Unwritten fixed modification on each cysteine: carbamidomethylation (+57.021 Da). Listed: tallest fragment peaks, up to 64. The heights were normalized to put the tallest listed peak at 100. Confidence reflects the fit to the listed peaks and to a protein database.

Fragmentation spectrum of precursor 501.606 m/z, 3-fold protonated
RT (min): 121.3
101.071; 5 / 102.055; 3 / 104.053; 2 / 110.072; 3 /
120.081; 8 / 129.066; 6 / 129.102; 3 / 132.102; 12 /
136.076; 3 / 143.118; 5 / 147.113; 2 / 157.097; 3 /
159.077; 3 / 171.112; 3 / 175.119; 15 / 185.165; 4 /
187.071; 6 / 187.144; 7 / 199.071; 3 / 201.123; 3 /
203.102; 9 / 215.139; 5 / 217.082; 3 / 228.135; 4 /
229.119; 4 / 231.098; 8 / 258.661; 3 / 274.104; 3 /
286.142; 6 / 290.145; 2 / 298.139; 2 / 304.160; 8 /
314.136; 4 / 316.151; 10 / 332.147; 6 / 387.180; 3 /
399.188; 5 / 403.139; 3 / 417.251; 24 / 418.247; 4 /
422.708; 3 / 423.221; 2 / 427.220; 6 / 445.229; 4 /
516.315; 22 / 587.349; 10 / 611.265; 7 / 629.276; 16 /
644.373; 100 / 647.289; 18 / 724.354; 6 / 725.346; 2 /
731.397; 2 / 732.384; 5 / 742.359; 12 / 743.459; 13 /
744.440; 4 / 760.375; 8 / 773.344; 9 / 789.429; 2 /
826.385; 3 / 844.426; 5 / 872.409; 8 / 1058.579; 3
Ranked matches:
- TETISDLVGAVLER (99%)
PTMs: none; Theoretical neutral mass: 1501.7988 Da; Matched intensity: 70%; Backbone bonds with an ion: 11 of 13; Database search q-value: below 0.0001; Observed mass: 1501.796 Da
Fragment annotation: 101.071 -> int GA-CO; 102.055 -> immonium E; 129.066 -> int GA; 129.102 -> int VG-CO; 143.118 -> int AV-CO; 157.097 -> int VG; 171.112 -> int AV; 175.119 -> y1; 187.144 -> int TI-CO; 201.123 -> int IS; 203.102 -> a2; 215.139 -> int TI; 228.135 -> int VGA; 229.119 -> int DL; 231.098 -> b2; 258.661 -> y4++; 298.139 -> int ISD-H2O; 304.160 -> y2; 314.136 -> b3-H2O; 316.151 -> int ISD; 332.147 -> b3; 417.251 -> y3; 427.220 -> b4-H2O; 445.229 -> b4; 516.315 -> y4; 587.349 -> y5; 629.276 -> b6-H2O; 644.373 -> y6; 647.289 -> b6; 742.359 -> b7-H2O; 760.375 -> b7; 1058.579 -> y10

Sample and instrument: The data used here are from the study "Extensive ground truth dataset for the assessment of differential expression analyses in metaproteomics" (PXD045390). Digestion protease: trypsin. Fragment spectra were generated by HCD and measured on Orbitrap Exploris 480.